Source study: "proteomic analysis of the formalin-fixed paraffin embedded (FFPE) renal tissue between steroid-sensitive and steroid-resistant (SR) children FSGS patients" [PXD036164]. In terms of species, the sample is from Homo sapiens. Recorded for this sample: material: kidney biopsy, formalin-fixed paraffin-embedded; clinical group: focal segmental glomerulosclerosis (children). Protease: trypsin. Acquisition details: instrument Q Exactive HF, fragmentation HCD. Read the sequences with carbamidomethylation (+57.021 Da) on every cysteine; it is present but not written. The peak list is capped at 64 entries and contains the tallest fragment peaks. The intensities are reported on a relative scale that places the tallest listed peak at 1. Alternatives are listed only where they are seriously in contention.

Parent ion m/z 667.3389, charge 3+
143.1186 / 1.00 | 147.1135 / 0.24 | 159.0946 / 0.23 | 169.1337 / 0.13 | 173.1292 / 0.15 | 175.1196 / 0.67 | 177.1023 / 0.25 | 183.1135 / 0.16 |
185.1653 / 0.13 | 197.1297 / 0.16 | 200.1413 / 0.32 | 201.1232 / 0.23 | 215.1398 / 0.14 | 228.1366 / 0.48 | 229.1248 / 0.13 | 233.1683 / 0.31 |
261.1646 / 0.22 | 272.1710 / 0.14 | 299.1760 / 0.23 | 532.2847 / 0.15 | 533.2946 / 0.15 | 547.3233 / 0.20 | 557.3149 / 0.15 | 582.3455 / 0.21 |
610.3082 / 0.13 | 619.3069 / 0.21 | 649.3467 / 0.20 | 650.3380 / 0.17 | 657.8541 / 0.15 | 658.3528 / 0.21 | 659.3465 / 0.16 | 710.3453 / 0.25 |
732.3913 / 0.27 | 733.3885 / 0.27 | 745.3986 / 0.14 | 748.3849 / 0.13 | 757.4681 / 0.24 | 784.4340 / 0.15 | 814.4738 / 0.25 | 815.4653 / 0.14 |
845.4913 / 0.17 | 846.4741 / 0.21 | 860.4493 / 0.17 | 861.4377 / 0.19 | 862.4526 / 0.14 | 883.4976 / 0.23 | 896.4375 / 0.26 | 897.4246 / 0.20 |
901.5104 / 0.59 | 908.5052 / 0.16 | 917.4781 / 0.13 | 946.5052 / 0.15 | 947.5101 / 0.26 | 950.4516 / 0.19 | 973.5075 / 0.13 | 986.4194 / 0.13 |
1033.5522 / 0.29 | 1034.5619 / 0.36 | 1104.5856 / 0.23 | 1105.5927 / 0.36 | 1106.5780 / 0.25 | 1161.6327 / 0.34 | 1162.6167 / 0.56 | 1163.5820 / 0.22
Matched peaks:
- y1+, 175.1196
- y5+, 547.3233
- y7+, 757.4681
- y8+, 814.4738
- y9+, 901.5104
- y9-H2O+, 883.4976
Peptide: YGM[Oxidation]TEIGM[Oxidation]ALSGPLTTAVR, very likely
Modified residues: oxidation on M3 and oxidation on M8; Chemical formula: C85H142N22O29S2; Monoisotopic mass: 1998.9754 Da; Share of listed intensity explained: 14%; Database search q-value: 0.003; Protein match: Malonate--CoA ligase ACSF3, mitochondrial (ACSF3, Q4G176); Position in protein: 355-373; Neutral mass: 1998.995 Da